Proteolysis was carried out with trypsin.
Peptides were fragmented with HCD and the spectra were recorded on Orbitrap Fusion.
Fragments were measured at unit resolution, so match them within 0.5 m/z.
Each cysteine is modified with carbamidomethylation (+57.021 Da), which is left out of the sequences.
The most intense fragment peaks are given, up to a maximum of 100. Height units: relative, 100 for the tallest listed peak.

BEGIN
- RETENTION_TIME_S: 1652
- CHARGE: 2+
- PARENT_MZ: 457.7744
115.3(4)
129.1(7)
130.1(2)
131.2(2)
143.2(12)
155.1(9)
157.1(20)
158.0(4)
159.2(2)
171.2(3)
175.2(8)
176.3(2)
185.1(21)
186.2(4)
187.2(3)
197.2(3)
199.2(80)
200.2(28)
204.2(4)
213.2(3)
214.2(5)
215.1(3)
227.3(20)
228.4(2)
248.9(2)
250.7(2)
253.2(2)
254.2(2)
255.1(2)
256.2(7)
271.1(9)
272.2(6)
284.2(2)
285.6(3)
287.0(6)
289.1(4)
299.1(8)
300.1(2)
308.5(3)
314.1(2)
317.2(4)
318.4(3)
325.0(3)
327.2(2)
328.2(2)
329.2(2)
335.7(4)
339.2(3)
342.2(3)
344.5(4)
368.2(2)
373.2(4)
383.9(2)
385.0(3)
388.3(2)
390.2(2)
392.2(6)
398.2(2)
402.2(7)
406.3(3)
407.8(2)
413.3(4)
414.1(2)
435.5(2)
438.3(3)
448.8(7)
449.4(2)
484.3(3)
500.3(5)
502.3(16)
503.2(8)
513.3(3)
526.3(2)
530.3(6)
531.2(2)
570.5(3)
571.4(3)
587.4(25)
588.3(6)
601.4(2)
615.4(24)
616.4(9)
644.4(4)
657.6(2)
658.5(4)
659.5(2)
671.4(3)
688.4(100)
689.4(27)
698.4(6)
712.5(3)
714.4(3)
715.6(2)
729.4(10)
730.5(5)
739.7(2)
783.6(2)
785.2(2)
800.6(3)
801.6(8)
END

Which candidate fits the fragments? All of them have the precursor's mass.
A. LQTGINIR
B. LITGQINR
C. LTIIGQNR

Answer: B
b and y ions matched to peaks: 5 for A, 12 for B and 6 for C.

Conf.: 0.99
Peak annotations: y1-H2O (157.1), y1 (175.2), a2 (199.2), b2 (227.3), y2-H2O (271.1), y2 (289.1), y4 (530.3), y4+i (531.2), y5 (587.4), y5+i (588.3), y6-NH3 (671.4), y6 (688.4), y6+i (689.4), y7 (801.6)